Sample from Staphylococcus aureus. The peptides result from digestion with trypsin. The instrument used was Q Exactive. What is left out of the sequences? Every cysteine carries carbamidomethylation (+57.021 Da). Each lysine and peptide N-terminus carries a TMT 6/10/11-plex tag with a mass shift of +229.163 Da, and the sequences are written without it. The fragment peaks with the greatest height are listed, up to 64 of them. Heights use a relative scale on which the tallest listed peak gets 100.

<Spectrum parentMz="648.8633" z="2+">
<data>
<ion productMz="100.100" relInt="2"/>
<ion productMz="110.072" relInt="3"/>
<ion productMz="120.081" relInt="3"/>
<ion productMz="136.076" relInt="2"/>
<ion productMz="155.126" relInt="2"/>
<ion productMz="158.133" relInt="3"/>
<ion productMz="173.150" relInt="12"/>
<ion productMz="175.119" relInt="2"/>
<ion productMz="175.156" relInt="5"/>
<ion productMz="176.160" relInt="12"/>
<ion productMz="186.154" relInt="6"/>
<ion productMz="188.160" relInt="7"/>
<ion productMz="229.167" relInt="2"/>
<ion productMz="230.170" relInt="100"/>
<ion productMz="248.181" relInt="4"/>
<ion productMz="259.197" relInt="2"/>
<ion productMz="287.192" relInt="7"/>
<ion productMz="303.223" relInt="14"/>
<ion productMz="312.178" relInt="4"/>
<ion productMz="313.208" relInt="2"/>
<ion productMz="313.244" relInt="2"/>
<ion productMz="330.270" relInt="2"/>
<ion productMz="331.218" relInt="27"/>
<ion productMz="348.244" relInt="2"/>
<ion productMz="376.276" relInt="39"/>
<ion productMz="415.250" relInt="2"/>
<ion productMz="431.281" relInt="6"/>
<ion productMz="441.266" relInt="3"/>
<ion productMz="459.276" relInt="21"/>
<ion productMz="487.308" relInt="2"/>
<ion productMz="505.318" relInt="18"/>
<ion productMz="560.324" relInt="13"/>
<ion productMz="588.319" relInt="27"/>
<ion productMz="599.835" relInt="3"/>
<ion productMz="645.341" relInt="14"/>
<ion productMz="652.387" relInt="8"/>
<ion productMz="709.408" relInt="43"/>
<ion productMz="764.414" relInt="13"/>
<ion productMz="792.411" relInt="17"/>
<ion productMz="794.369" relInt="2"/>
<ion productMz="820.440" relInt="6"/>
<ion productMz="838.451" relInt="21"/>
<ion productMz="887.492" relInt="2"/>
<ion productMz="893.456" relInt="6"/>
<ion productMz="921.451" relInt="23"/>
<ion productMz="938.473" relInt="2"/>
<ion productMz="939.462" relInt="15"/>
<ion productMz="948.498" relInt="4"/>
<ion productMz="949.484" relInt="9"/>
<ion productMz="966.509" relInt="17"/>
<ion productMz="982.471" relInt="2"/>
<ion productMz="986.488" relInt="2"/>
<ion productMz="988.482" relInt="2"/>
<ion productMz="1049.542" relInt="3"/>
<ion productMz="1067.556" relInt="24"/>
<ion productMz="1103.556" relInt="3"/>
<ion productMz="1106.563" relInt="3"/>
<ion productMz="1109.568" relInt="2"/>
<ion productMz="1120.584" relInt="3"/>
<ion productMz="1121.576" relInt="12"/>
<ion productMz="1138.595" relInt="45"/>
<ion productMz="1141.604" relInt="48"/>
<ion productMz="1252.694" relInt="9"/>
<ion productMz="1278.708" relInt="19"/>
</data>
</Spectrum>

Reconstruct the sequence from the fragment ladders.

The precursor at m/z 648.8633 with charge 2+ has a neutral mass of 1295.712 Da.

With water plus a proton (19.018) as the starting point, the y ladder from the C-terminus reads:
y1 376.276: +357.258 = K(+229.16)
y2 505.318: +129.042 = E
y3 652.387: +147.069 = F
y4 709.408: +57.021 = G
y5 838.451: +129.043 = E
y6 966.509: +128.058 = Q
Final y -> MH+: 330.21 = T with the terminal +229.16

Stepping through the b ions from the N-terminus, beginning from a proton (1.007):
b1 331.218: +330.211 = T with the terminal +229.16
b2 459.276: +128.058 = Q
b3 588.319: +129.043 = E
b4 645.341: +57.022 = G
b5 792.411: +147.070 = F
b6 921.451: +129.040 = E
What is left from the last b ion to MH+ less water: 357.26 = K(+229.16)

The peptide TQEGFEK is the match, with a theoretical mass of 1295.713 Da.

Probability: 99%
Assignments:
imm. F: 120.081
intact tag: 230.170
a1: 303.223
b1: 331.218
y1: 376.276
a2: 431.281
b2-H2O: 441.266
b2: 459.276
y2-H2O: 487.308
y2: 505.318
a3: 560.324
b3: 588.319
b4: 645.341
y3: 652.387
y4: 709.408
a5: 764.414
b5: 792.411
y5-H2O: 820.440
y5: 838.451
a6: 893.456
b6: 921.451
y6-H2O: 948.498
y6-NH3: 949.484
y6: 966.509